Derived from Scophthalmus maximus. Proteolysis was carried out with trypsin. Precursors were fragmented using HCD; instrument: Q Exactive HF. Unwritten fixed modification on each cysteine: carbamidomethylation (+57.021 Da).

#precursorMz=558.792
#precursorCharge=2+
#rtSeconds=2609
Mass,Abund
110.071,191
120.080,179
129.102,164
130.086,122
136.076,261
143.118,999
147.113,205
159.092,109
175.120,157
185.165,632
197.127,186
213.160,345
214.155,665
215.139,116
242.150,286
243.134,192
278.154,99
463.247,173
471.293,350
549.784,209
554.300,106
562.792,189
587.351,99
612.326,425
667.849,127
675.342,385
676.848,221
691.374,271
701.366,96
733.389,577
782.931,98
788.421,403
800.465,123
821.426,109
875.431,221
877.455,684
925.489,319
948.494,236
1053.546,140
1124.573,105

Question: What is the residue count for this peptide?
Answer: 9 residues long.

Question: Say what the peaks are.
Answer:
147.113: y1
278.154: y2
554.300: y4
701.366: y5
875.431: y7
242.150: b2
129.102: y1-H2O
130.086: y1-NH3
821.426: b7-H2O
214.155: a2
549.784: p-H2O++
120.080: Imm-F
136.076: Imm-Y

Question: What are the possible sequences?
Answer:
#1 QLSSFYLMK | near certain, 99%

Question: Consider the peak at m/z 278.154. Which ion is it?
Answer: The m/z 278.154 peak is y2, meaning the last 2 residues (MK), charge 1+.

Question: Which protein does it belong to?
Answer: Leucine rich pentatricopeptide repeat containing (LRPPRC, A0A8D3CHV6), residues 1350 to 1358.

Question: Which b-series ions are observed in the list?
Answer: b2.